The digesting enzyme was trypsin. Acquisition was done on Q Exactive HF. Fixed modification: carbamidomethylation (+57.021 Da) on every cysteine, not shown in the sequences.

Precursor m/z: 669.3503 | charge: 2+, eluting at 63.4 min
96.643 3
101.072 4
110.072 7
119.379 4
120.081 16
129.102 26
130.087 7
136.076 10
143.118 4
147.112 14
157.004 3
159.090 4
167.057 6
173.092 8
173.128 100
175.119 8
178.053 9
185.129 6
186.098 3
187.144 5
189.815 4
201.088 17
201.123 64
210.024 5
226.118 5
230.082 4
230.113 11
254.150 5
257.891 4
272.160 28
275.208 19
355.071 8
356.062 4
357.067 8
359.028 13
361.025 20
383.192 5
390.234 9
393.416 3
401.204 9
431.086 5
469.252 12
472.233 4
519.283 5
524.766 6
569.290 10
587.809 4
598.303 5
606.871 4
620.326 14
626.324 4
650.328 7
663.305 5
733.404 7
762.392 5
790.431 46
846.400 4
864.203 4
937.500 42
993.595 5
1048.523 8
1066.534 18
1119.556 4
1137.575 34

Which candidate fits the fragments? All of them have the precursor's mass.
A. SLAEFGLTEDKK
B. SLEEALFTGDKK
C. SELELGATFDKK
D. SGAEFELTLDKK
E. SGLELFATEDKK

The peptide is SLAEFGLTEDKK (A).

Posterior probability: 0.99
Assignments: {"120.08": "Imm-F", "129.10": "y1-18", "130.09": "y1-17", "147.11": "y1", "173.09": "int AE-28", "173.13": "a2", "185.13": "int LA", "201.09": "int AE", "201.12": "b2", "254.15": "b3-18", "272.16": "b3", "275.21": "y2", "383.19": "b4-18", "390.23": "y3", "401.20": "b4", "469.25": "y8^2+", "519.28": "y4", "524.77": "y9-18^2+", "569.29": "y10^2+", "620.33": "y5", "733.40": "y6", "790.43": "y7", "937.50": "y8", "1048.52": "y9-18", "1066.53": "y9", "1119.56": "y10-18", "1137.58": "y10"}